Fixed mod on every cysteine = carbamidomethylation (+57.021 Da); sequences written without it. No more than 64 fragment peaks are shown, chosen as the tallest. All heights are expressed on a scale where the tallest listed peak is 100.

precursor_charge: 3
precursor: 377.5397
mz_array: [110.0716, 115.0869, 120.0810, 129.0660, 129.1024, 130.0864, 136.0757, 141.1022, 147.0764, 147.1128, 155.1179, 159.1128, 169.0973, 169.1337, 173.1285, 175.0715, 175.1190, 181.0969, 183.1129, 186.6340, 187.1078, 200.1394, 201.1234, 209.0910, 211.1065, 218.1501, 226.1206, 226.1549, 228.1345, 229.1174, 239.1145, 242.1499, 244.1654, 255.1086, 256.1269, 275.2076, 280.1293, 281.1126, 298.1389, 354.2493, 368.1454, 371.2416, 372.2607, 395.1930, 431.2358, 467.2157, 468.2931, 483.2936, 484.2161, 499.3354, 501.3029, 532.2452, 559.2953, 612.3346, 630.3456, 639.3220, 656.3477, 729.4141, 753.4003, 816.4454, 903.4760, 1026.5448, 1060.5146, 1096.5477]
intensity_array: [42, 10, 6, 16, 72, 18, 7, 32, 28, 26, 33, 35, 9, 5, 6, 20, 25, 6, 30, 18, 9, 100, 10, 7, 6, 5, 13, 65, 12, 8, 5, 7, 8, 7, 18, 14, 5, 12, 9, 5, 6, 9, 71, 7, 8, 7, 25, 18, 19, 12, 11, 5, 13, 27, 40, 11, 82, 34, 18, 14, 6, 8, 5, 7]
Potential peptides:
#1 NISSVEEPKK (50%)
#2 NLSSVEEPKK (50%)
The sequence fits with Ile and with Leu.
Observed mass: 1129.597 Da
Marked peaks (best match): 200.1394 -> a2; 129.1024 -> y1-H2O; 372.2607 -> y3; 630.3456 -> y5; 729.4141 -> y6; 612.3346 -> y5-H2O; 147.1128 -> y1; 130.0864 -> y1-NH3; 483.2936 -> y4-H2O; 186.6340 -> y3++; 816.4454 -> y7; 275.2076 -> y2; 228.1345 -> b2; 501.3029 -> y4; 298.1389 -> b3-NH3; 242.1499 -> y4-H2O++; 211.1065 -> b2-NH3; 903.4760 -> y8; 354.2493 -> y3-H2O

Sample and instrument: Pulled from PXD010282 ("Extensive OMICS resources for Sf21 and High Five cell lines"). Species listed for the study: Spodoptera frugiperda and Trichoplusia ni. The protease used was trypsin. Processing: isotope clusters collapsed and converted to charge 1; other peaks left as measured.